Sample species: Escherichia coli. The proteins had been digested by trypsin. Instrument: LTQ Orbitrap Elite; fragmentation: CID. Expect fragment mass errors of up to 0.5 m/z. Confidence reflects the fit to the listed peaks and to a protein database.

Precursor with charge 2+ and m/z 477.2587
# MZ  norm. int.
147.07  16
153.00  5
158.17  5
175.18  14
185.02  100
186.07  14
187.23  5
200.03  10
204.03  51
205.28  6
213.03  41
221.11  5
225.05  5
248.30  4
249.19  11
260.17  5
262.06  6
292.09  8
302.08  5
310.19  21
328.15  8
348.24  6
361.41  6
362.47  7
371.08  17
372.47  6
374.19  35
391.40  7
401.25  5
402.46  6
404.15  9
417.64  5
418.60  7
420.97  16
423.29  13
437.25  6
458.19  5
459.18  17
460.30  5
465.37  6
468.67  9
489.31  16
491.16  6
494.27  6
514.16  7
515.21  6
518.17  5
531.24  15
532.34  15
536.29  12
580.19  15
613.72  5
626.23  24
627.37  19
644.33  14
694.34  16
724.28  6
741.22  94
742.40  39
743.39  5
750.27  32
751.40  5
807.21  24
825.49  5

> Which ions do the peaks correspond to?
[(147.07, "y1+"), (185.02, "a2+"), (213.03, "b2+"), (260.17, "y2+"), (310.19, "b3-H2O+"), (328.15, "b3+"), (371.08, "y6++"), (374.19, "y3+"), (404.15, "b7++"), (420.97, "y7++"), (489.31, "y4+"), (580.19, "b5+"), (626.23, "y5+"), (694.34, "b6+"), (724.28, "y6-NH3+"), (741.22, "y6+"), (742.40, "y6+ iso1"), (807.21, "b7+")]

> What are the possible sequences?
LVDHDNIK
Certainty: 0.99
Other contenders: none

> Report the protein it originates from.
Osmotically-inducible protein Y (osmY, P0AFH8), residues 67 to 74.

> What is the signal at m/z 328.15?
m/z 328.15: b3+, the first 3 residues (LVD), charge 1+.

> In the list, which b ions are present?
b2, b3, b5, b6 and b7.

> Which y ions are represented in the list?
y1, y2, y3, y4, y5, y6 and y7.